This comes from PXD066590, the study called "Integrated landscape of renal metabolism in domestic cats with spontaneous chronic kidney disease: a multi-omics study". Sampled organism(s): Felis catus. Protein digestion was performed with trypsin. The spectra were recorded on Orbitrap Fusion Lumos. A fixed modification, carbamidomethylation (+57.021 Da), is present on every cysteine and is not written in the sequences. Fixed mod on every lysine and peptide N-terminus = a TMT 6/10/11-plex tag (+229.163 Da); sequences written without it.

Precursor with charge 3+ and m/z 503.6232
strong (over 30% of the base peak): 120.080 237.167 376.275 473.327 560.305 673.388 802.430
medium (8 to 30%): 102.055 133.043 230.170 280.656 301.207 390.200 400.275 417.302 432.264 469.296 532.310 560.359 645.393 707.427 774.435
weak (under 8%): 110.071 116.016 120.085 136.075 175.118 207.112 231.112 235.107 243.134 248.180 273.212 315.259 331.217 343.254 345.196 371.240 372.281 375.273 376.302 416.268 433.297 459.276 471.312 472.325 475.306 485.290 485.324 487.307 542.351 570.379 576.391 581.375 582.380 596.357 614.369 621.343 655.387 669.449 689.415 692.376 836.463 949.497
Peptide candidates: {"AVCLEFSPK": 0.99}
Chemical formula: C63[13C]8H115N13[15N]2O18S
Error: +0.2 ppm
Backbone bonds with an ion: 8 of 8
Protein: Eukaryotic translation initiation factor 2A (EIF2A, A0ABI7WQC4)
Position in protein: 86-94
Protein's organism: Felis catus
Neutral mass: 1507.848 Da
Annotation: [(376.275, "y1"), (473.327, "y2"), (237.167, "y2++"), (560.359, "y3"), (707.427, "y4"), (836.463, "y5"), (301.207, "b1"), (400.275, "b2"), (560.305, "b3"), (673.388, "b4"), (802.430, "b5"), (949.497, "b6"), (542.351, "y3-H2O"), (689.415, "y4-H2O"), (273.212, "a1"), (372.281, "a2"), (532.310, "a3"), (645.393, "a4"), (774.435, "a5"), (207.112, "int(FS-CO)"), (235.107, "int(FS)"), (243.134, "int(LE)"), (390.200, "int(LEF)"), (102.055, "imm E"), (120.080, "imm F"), (133.043, "imm C(cam)"), (230.170, "cleaved tag")]